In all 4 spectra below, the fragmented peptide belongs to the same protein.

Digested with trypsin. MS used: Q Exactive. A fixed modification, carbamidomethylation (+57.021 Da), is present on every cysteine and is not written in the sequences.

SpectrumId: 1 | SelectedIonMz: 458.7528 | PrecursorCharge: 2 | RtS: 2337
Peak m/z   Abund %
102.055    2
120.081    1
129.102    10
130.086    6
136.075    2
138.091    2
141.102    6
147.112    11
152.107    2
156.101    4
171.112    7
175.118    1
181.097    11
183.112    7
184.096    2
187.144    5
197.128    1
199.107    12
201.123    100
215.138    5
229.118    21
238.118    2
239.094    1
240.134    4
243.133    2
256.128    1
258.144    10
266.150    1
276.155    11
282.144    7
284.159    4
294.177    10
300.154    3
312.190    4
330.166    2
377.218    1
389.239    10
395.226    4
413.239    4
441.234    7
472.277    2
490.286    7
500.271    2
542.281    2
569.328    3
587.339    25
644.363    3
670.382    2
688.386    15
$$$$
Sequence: DLTPTIEK (prob. 0.99)
Fragment ions: 102.055 = E immonium | 129.102 = y1-H2O | 130.086 = y1-NH3 | 147.112 = y1 | 171.112 = int TP-CO | 181.097 = int TP-H2O | 187.144 = int LT-CO | 197.128 = int LT-H2O | 199.107 = int TP | 201.123 = a2 | 215.138 = int LT | 229.118 = b2 | 243.133 = int IE | 258.144 = y2-H2O | 276.155 = y2 | 282.144 = int TPT-H2O | 300.154 = int TPT | 312.190 = int LTP | 330.166 = b3 | 389.239 = y3 | 413.239 = int LTPT | 441.234 = int PTIE | 472.277 = y4-H2O | 490.286 = y4 | 569.328 = y5-H2O | 587.339 = y5 | 688.386 = y6

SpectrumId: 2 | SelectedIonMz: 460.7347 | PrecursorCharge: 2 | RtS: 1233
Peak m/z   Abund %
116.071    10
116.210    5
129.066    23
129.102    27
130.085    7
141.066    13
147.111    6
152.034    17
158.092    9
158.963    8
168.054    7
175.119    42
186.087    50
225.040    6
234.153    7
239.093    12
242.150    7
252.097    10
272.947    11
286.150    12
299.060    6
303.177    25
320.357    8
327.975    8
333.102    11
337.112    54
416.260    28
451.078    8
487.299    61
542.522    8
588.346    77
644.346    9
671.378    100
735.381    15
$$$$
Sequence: GQM(+15.99)TALQR (prob. 0.99)
Fragment ions: 158.092 = a2 | 175.119 = y1 | 186.087 = b2 | 242.150 = int LQ | 286.150 = y2-NH3 | 303.177 = y2 | 416.260 = y3 | 487.299 = y4 | 588.346 = y5 | 671.378 = y6-CH4SO | 735.381 = y6

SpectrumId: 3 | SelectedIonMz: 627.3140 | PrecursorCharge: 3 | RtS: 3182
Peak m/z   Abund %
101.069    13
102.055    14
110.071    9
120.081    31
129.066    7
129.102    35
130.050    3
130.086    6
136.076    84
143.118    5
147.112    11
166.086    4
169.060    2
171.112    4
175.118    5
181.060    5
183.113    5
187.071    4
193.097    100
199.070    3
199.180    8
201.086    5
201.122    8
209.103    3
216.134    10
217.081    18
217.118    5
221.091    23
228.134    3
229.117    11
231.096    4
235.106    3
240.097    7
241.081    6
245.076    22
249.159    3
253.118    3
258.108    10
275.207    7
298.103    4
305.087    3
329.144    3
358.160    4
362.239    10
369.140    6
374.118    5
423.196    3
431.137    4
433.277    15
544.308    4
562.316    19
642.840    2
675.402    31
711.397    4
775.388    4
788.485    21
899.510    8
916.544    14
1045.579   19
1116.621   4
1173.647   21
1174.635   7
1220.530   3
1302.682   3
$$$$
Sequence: GYIDEEGAEQIIEASKK (prob. 0.99)
Fragment ions: 102.055 = E immonium | 129.066 = int GA | 129.102 = y1-H2O | 130.086 = y1-NH3 | 136.076 = Y immonium | 147.112 = y1 | 169.060 = int EG-H2O | 187.071 = int EG | 193.097 = a2 | 201.086 = int AE | 201.122 = int ID-CO | 216.134 = int SK | 217.081 = int DE-CO | 221.091 = b2 | 229.117 = int ID | 240.097 = int EQ-H2O | 245.076 = int DE | 258.108 = int EQ | 275.207 = y2 | 329.144 = int AEQ | 358.160 = int IDE | 362.239 = y3 | 374.118 = int DEE | 431.137 = int DEEG | 433.277 = y4 | 544.308 = y5-H2O | 562.316 = y5 | 642.840 = y12-H2O++ | 675.402 = y6 | 788.485 = y7 | 899.510 = y8-NH3 | 916.544 = y8 | 1045.579 = y9 | 1116.621 = y10 | 1173.647 = y11 | 1302.682 = y12

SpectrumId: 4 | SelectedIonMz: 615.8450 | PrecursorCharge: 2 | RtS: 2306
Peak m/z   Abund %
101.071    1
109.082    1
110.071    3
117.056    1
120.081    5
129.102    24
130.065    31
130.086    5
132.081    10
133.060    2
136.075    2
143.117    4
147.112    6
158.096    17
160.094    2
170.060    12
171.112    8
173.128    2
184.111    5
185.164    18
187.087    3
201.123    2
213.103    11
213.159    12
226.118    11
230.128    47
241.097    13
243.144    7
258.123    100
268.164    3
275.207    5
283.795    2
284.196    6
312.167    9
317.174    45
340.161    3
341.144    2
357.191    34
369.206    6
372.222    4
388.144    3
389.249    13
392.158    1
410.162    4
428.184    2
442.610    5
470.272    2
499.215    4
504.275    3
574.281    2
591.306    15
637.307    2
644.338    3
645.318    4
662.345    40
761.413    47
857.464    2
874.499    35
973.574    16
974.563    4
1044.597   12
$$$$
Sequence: WAVIVASDNKK (prob. 0.99)
Fragment ions: 129.102 = y1-H2O | 130.086 = y1-NH3 | 143.117 = int AV-CO | 147.112 = y1 | 171.112 = int AV | 185.164 = int VI-CO | 213.159 = int VI | 230.128 = a2 | 243.144 = int NK | 258.123 = b2 | 275.207 = y2 | 284.196 = int AVI | 357.191 = b3 | 372.222 = y3-NH3 | 388.144 = int ASDN | 389.249 = y3 | 470.272 = b4 | 504.275 = y4 | 574.281 = y5-NH3 | 591.306 = y5 | 644.338 = y6-H2O | 645.318 = y6-NH3 | 662.345 = y6 | 761.413 = y7 | 857.464 = y8-NH3 | 874.499 = y8 | 973.574 = y9 | 1044.597 = y10

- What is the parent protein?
  Glutaconyl-CoA decarboxylase subunit alpha (HMPREF9195_01433, A0AA87TER5, Treponema medium).

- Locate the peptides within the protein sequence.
  GQMTALQR (59-66), WAVIVASDNKK (105-115), GYIDEEGAEQIIEASKK (228-244), DLTPTIEK (507-514).

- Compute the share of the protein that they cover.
  Covered: 44 of 585 residues = 8%.